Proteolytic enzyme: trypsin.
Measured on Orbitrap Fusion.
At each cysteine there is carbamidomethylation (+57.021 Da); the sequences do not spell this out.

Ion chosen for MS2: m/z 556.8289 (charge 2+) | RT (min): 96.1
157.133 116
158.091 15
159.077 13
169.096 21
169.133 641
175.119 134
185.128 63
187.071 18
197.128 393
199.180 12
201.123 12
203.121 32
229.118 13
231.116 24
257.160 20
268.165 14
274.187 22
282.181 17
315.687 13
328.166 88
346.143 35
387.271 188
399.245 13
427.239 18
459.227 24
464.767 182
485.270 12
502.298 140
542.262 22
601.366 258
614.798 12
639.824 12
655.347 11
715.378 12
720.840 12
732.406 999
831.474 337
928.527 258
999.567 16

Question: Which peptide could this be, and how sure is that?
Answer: LAPVMVDLVR (99%)

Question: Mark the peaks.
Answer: 732.406 is y6 | 169.133 is internal PV-28 | 197.128 is internal PV | 831.474 is y7 | 928.527 is y8 | 601.366 is y5 | 387.271 is y3 | 464.767 is y8^2 | 502.298 is y4 | 175.119 is y1 | 157.133 is a2 | 328.166 is internal PVM | 185.128 is b2 | 346.143 is internal MVD | 203.121 is internal VM-28 | 459.227 is internal MVDL | 231.116 is internal VM | 542.262 is internal PVMVD | 274.187 is y2 | 169.096 is internal AP | 257.160 is y2-17 | 427.239 is internal PVMV | 282.181 is b3 | 999.567 is y9 | 158.091 is y1-17 | 268.165 is internal APV | 229.118 is internal DL | 485.270 is y4-17 | 715.378 is y6-17 | 201.123 is internal DL-28 | 655.347 is internal PVMVDL

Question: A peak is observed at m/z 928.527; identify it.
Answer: m/z: 928.527 | Ion: y8 | Description: the last 8 residues (PVMVDLVR), charge 1+

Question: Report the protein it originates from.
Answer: Hydrolase, alpha/beta fold family (SPO0885, Q5LV17, Ruegeria pomeroyi), residues 295 to 304.

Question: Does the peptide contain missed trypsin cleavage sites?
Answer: No missed sites.